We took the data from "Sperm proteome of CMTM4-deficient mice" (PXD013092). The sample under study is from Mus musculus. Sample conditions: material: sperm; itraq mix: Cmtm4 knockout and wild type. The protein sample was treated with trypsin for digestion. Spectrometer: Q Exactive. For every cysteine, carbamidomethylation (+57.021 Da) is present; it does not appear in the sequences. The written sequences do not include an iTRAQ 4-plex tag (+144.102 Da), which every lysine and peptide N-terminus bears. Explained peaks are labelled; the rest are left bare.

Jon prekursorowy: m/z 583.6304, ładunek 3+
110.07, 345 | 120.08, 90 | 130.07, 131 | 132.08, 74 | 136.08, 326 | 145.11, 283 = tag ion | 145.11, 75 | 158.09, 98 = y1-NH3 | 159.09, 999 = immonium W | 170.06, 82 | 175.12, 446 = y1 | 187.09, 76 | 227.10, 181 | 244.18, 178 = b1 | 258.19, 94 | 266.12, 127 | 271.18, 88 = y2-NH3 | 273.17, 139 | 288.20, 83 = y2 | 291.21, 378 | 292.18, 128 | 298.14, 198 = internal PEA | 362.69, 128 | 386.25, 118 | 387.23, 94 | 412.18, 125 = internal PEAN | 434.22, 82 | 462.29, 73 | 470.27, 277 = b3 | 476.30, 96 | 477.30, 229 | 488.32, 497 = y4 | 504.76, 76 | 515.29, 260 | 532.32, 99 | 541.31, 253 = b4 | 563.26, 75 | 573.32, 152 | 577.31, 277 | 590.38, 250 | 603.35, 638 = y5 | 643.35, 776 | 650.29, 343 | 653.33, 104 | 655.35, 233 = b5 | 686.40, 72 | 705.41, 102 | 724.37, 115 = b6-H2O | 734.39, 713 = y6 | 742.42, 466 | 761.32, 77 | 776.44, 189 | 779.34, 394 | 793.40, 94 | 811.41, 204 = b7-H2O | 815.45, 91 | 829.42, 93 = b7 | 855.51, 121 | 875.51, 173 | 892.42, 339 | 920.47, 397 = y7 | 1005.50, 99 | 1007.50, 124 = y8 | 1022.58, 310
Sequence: VPEANSSWMDTVIR
How sure: 99%
Other contenders: none close
Precursor error: +0.5 ppm | Share of listed intensity explained: 43% | Protein: Dihydrolipoyllysine-residue acetyltransferase component of pyruvate dehydrogenase complex, mitochondrial (Dlat, Q8BMF4) | Organism: Mus musculus | Measured neutral mass: 1747.869 Da | Order taken from the database: P2-E3, T11-V12